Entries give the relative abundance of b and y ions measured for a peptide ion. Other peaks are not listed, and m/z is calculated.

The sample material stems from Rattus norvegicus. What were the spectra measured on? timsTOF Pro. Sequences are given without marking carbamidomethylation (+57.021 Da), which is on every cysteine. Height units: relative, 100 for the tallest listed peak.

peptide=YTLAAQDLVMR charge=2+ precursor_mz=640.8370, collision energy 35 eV
* 265.118: 26 "b2"
* 378.202: 56 "b3"
* 405.228: 42 "y3"
* 449.239: 46 "b4"
* 518.312: 81 "y4"
* 633.339: 73 "y5"
* 761.397: 88 "y6"
* 832.435: 57 "y7"
* 903.472: 100 "y8"
* 1016.556: 56 "y9"
* 1117.603: 40 "y10"

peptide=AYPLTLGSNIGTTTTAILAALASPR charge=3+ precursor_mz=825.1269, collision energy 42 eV
* 272.166: 44 "y5(2+)"
* 332.160: 100 "b3"
* 343.203: 53 "y7(2+)"
* 359.204: 58 "y3"
* 430.241: 55 "y4"
* 445.245: 31 "b4"
* 543.325: 69 "y5"
* 546.292: 7 "b5"
* 614.362: 45 "y6"
* 643.377: 64 "y13(2+)"
* 659.376: 18 "b6"
* 685.399: 69 "y7"
* 716.398: 37 "b7"
* 778.954: 57 "y16(2+)"
* 798.483: 43 "y8"
* 911.567: 54 "y9"
* 917.473: 27 "b9"
* 982.604: 47 "y10"
* 1030.557: 42 "b10"
* 1083.652: 54 "y11"

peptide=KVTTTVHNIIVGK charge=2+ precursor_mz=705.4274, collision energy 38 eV
* 303.203: 100 "y3"
* 329.218: 62 "b3"
* 416.287: 28 "y4"
* 529.371: 88 "y5"
* 531.314: 40 "b5"
* 630.382: 70 "b6"
* 643.414: 32 "y6"
* 767.441: 36 "b7"
* 780.473: 65 "y7"
* 879.541: 60 "y8"
* 881.484: 38 "b8"
* 980.589: 26 "y9"
* 994.568: 45 "b9"
* 1081.636: 42 "y10"
* 1107.652: 33 "b10"
* 1206.720: 11 "b11"

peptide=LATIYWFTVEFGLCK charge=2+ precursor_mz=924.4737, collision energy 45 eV
* 399.260: 100 "b4"
* 624.317: 75 "y5"
* 753.360: 78 "y6"
* 895.471: 81 "b7"
* 953.476: 81 "y8"
* 1100.545: 43 "y9"

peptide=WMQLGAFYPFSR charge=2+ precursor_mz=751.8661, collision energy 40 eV
* 409.219: 25 "y3"
* 446.186: 46 "b3"
* 506.272: 100 "y4"
* 616.291: 35 "b5"
* 669.336: 24 "y5"
* 687.328: 42 "b6"
* 816.404: 43 "y6"
* 887.441: 35 "y7"
* 944.462: 96 "y8"
* 1057.547: 31 "y9"
* 1185.605: 15 "y10"
* 1316.646: 9 "y11"
* 1328.613: 8 "b11"

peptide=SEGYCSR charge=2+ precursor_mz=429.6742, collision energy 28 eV
* 262.151: 22 "y2"
* 422.182: 20 "y3"
* 585.245: 24 "y4"
* 642.266: 100 "y5"
* 771.309: 19 "y6"

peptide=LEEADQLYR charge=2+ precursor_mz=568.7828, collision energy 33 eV
* 243.134: 30 "b2"
* 338.182: 29 "y2"
* 372.177: 16 "b3"
* 451.266: 28 "y3"
* 558.241: 13 "b5"
* 579.325: 23 "y4"
* 694.352: 42 "y5"
* 765.389: 38 "y6"
* 894.432: 100 "y7"
* 1023.474: 20 "y8"